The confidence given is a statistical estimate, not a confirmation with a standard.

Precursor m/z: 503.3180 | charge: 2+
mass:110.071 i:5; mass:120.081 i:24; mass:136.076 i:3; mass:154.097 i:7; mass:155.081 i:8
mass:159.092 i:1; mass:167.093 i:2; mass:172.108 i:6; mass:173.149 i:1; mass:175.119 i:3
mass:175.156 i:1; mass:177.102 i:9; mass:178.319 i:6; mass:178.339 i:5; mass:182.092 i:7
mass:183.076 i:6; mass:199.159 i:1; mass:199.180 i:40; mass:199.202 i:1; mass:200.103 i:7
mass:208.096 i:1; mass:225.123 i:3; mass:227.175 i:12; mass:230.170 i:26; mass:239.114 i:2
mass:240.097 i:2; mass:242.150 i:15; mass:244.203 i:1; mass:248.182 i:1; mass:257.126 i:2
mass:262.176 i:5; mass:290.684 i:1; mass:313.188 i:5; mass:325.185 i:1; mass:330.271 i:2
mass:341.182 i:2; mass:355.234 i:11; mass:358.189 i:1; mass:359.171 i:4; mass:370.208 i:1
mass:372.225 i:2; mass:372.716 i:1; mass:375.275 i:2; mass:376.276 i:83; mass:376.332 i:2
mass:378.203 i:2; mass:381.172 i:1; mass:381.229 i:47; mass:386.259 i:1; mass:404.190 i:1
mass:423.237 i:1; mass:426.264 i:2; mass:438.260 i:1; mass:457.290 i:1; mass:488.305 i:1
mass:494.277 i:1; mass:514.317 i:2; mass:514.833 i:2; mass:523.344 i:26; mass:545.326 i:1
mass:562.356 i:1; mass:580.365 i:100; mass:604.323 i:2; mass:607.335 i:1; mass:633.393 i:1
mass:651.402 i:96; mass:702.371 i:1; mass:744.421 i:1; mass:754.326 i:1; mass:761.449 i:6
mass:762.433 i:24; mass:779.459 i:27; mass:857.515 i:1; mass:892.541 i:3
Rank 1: ILQAGFK(+229.16), 0.99
Modifications: a TMT 6/10/11-plex tag on K7
Precursor error: -0.7 ppm
Intensity explained: 74%
Bonds covered: 6 of 6
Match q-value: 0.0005
Protein match: Microtubule-associated protein RP/EB family member 1 (MAPRE1, Q15691)
Taxon: Homo sapiens
Order taken from the database: none
Ions assigned: 376.276 y1, 523.344 y2, 580.365 y3, 651.402 y4, 779.459 y5, 892.541 y6, 227.175 b2, 355.234 b3, 562.356 y3-18, 633.393 y4-18, 762.433 y5-17, 438.260 y6-17^2, 199.180 a2, 172.108 internal-QA-28, 200.103 internal-QA, 242.150 internal-LQ, 257.126 internal-QAG, 313.188 internal-LQA, 370.208 internal-LQAG, 404.190 internal-QAGF, 120.081 immonium F, 230.170 cleaved tag

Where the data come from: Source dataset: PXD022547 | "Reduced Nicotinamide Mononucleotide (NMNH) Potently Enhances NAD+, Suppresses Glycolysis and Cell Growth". The sample was sourced from Homo sapiens. The proteins were cleaved with trypsin. How were the spectra acquired? On Orbitrap Fusion Lumos, using HCD.